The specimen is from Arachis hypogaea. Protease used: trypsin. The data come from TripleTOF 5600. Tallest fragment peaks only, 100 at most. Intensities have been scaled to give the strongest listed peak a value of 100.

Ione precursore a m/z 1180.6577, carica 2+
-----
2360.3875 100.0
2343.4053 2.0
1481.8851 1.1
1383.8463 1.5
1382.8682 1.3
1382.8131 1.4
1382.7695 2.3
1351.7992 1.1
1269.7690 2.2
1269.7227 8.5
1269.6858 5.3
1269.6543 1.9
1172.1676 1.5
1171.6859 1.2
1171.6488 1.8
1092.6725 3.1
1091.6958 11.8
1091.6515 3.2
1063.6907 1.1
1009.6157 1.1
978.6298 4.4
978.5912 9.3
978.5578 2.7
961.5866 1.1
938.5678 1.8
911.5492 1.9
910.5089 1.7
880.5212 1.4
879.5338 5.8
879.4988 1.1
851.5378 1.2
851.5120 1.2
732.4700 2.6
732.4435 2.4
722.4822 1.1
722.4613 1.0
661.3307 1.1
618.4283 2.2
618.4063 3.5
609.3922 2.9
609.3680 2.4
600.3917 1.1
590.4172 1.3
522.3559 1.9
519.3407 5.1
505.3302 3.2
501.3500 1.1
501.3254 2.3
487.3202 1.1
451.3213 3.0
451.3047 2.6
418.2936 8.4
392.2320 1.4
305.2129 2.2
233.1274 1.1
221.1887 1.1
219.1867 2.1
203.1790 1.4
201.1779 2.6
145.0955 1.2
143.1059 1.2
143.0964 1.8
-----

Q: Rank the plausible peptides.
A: [iTRAQ8plex]-LTVNFVLPYASELSAK[iTRAQ8plex] (99%)

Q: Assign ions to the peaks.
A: 305.21 is cleaved tag; 418.29 is b1; 451.32 is y1; 501.33 is b2-18; 505.33 is y2-17; 519.34 is b2; 522.36 is y2; 590.42 is a3; 600.39 is b3-18; 609.39 is y3; 618.41 is b3; 722.46 is y4; 732.44 is b4; 851.51 is y5; 879.53 is b5; 978.59 is b6; 1091.70 is b7; 1171.69 is prec-18^2; 1172.17 is prec-17^2; 1269.69 is y9; 1351.80 is b9; 1382.77 is y10

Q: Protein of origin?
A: ATP synthase subunit delta', mitochondrial (DS421_19g648370, A0A6B9V7J1), residues 70 to 85 (shared; other genes: 1).

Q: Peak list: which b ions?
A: b1, b2, b3, b4, b5, b6, b7 and b9.

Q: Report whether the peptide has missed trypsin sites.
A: Missed sites: 0.